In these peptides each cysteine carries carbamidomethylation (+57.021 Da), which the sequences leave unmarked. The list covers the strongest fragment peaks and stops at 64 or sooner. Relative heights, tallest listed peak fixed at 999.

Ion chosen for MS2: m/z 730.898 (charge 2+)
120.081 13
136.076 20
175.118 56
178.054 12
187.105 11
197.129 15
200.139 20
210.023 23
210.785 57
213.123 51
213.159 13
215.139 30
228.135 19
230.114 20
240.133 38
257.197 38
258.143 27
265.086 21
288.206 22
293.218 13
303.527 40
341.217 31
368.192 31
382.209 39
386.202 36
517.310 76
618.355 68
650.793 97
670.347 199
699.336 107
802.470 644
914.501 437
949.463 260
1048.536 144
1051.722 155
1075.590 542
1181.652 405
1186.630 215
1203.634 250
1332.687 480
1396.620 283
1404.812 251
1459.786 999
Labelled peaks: 175.118 is y1 +R, 288.206 is y2 +L, 517.310 is y4 +TQ, 618.355 is y5 +T, 802.470 is y7 +AL, 1075.590 is y9 +CL, 1203.634 is y10 +Q, 1332.687 is y11 +E, 258.143 is b2 +KE, 386.202 is b3 +Q, 1186.630 is y10-NH3, 240.133 is b2-H2O, 368.192 is b3-H2O
Rank 1: KEQCLALTTQLR
P(correct): 0.99
PTMs: only the fixed ones; Formula: C61H109N19O20S; Monoisotopic mass: 1459.7817 Da; Explained intensity: 39%; Bond coverage: 8 of 11; Source protein: Photosystem I reaction center subunit II, chloroplastic (psaD, Q39615); Protein positions: 118-129; Taxon: Chlamydomonas reinhardtii; Stretches of unproven order: C4-L5, A6-L7, T9-Q10

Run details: Sample species: Chlamydomonas reinhardtii. The enzyme used for digestion was trypsin. Spectra from Q Exactive HF.